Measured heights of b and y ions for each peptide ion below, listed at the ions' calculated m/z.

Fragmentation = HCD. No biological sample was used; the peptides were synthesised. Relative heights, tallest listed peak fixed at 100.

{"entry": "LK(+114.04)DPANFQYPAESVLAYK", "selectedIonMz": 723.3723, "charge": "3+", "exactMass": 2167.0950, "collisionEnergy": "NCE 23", "mz_array": [977.530, 489.269, 596.293, 753.389, 1140.594, 1028.516, 570.800, 514.762, 1191.579, 450.732, 900.457, 639.346, 880.477, 377.198, 471.256, 809.440, 356.229, 680.398, 1011.502, 1268.652, 310.176, 381.213, 708.364, 494.297, 634.830, 849.430, 147.113, 644.820, 906.944], "intensity_array": [100, 57, 29, 26, 26, 23, 22, 20, 18, 15, 10, 7, 6, 5, 5, 5, 4, 4, 4, 4, 3, 3, 3, 2, 2, 2, 1, 1, 1], "ion": ["y9", "y9^2+", "b9^2+", "b6", "y10", "b8", "y10^2+", "b8^2+", "b9", "b7^2+", "b7", "b5", "y8", "b6^2+", "b3", "y7", "b2", "y6", "b17^2+", "y11", "y2", "y3", "y12^2+", "y4", "y11^2+", "y15^2+", "y1", "b10^2+", "y16^2+"]}

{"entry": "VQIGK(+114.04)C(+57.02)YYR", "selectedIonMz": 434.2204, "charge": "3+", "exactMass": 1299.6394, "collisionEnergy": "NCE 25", "mz_array": [537.263, 661.276, 228.134, 480.721, 452.211, 501.246, 960.436, 338.182, 175.119, 903.414, 601.293, 341.218, 563.771, 331.142, 320.692], "intensity_array": [100, 66, 64, 50, 32, 32, 32, 22, 16, 10, 8, 6, 5, 4, 3], "ion": ["y7^2+", "y4", "b2", "y6^2+", "y5^2+", "y3", "y6", "y2", "y1", "y5", "y8^2+", "b3", "b8^2+", "y4^2+", "b5^2+"]}

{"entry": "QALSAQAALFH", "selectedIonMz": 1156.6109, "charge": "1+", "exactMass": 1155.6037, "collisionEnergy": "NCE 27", "mz_array": [741.389, 854.473, 487.266, 558.303, 1001.541, 670.352, 303.145, 156.077, 416.229, 844.431, 471.256, 686.362, 757.399, 957.515, 599.315, 313.187, 200.103, 400.219, 1028.552], "intensity_array": [100, 95, 78, 75, 72, 53, 49, 43, 41, 40, 37, 35, 28, 26, 21, 16, 12, 12, 7], "ion": ["b8", "b9", "y4", "y5", "b10", "b7", "y2", "y1", "y3", "y8", "b5", "y6", "y7", "y9", "b6", "b3", "b2", "b4", "y10"]}

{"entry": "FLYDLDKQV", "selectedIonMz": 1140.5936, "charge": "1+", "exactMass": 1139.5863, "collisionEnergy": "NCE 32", "mz_array": [261.160, 539.250, 1023.515, 374.240, 489.267, 767.361, 652.334, 246.145, 895.456, 424.223, 717.378, 602.351, 880.441], "intensity_array": [100, 87, 79, 65, 36, 35, 24, 22, 18, 16, 14, 12, 9], "ion": ["b2", "b4", "b8", "y3", "y4", "b6", "b5", "y2", "b7", "b3", "y6", "y5", "y7"]}

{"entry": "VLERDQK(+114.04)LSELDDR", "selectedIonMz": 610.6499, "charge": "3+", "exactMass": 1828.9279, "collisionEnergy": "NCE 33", "mz_array": [734.332, 809.395, 290.146, 847.416, 865.937, 175.119, 518.257, 647.299, 741.389, 213.160, 613.330, 983.527, 405.173, 492.267, 713.388, 744.874, 545.280], "intensity_array": [100, 58, 45, 40, 34, 26, 22, 21, 20, 14, 10, 10, 9, 8, 6, 6, 3], "ion": ["y6", "y12^2+", "y2", "y7", "y13^2+", "y1", "y4", "y5", "b6", "b2", "b5", "b7", "y3", "b7^2+", "b11^2+", "y11^2+", "y8^2+"]}

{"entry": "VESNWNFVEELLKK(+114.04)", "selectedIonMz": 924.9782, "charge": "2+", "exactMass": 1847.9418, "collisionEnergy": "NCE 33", "mz_array": [389.251, 229.118, 873.504, 972.572, 1233.684, 261.156, 1119.641, 502.335, 615.419, 744.461, 616.273, 1419.763, 1620.838, 430.193, 877.384, 316.150, 976.452, 730.315], "intensity_array": [100, 61, 58, 57, 53, 52, 48, 46, 24, 19, 16, 15, 12, 10, 10, 9, 6, 5], "ion": ["y2", "b2", "y6", "y7", "y9", "y1", "y8", "y3", "y4", "y5", "b5", "y10", "y12", "b4", "b7", "b3", "b8", "b6"]}

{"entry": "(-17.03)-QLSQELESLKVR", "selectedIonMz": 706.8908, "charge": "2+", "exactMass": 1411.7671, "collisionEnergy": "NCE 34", "mz_array": [731.441, 844.525, 602.398, 973.568, 569.257, 402.282, 175.119, 440.214, 274.187, 312.155, 515.366, 594.833, 225.123, 682.341, 422.766, 1101.626, 487.287, 1188.658, 366.224, 811.383, 1238.663], "intensity_array": [100, 94, 78, 60, 51, 32, 30, 26, 23, 22, 18, 15, 14, 8, 7, 7, 6, 4, 3, 2, 2], "ion": ["y6", "y7", "y5", "y8", "b5", "y3", "y1", "b4", "y2", "b3", "y4", "y10^2+", "b2", "b6", "y7^2+", "y9", "y8^2+", "y10", "y6^2+", "b7", "b11"]}